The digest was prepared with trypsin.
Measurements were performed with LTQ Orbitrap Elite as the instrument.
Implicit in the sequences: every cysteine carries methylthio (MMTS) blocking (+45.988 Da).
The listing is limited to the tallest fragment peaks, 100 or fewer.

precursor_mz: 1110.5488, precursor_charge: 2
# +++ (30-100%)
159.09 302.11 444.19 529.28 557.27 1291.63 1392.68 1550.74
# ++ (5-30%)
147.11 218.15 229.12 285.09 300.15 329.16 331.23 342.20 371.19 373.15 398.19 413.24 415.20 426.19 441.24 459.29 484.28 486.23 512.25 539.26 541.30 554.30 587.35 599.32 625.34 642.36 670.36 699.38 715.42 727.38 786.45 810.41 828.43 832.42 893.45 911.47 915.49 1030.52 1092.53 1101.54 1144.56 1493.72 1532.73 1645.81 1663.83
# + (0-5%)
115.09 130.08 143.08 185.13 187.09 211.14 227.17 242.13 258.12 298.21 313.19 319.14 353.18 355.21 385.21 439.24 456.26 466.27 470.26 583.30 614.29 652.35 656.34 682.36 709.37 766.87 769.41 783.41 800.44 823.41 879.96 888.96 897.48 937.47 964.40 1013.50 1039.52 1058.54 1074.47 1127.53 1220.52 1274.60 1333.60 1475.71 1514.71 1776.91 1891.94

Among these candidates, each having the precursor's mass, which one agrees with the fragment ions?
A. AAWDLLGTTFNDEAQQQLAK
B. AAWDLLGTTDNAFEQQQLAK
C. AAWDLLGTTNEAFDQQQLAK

A fits best. Matched fragment ions of the b and y series: 26 for A, 23 for B and 23 for C.

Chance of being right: 99%
Peak identities:
115.09	a2+
143.08	b2+
147.11	y1+
159.09	W immonium
185.13	internal-LA
218.15	y2+
227.17	internal-LL
229.12	internal-DL
258.12	internal-AW
302.11	internal-WD
313.19	internal-QLA
329.16	b3+
331.23	y3+
342.20	internal-DLL
373.15	internal-AWD
415.20	internal-WDL
441.24	internal-QQLA
444.19	b4+
459.29	y4+
486.23	internal-AWDL
529.28	a5+
539.26	b5-H2O+
557.27	b5+
587.35	y5+
642.36	a6+
652.35	b6-H2O+
670.36	b6+
699.38	a7+
709.37	b7-H2O+
727.38	b7+
766.87	y14-H2O++
786.45	y7+
800.44	a8+
810.41	b8-H2O+
823.41	y15-H2O++
828.43	b8+
832.42	y15++
879.96	y16-H2O++
888.96	y16++
897.48	y8-H2O+
911.47	b9-H2O+
915.49	y8+
937.47	y17-H2O++
1013.50	y9-NH3+
1030.52	y9+
1039.52	y18++
1058.54	b10-H2O+
1101.54	precursor-H2O++
1127.53	y10-NH3+
1144.56	y10+
1274.60	y11-NH3+
1291.63	y11+
1392.68	y12+
1475.71	y13-H2O+
1493.72	y13+
1532.73	y14-H2O+
1550.74	y14+
1645.81	y15-H2O+
1663.83	y15+
1776.91	y16+
1891.94	y17+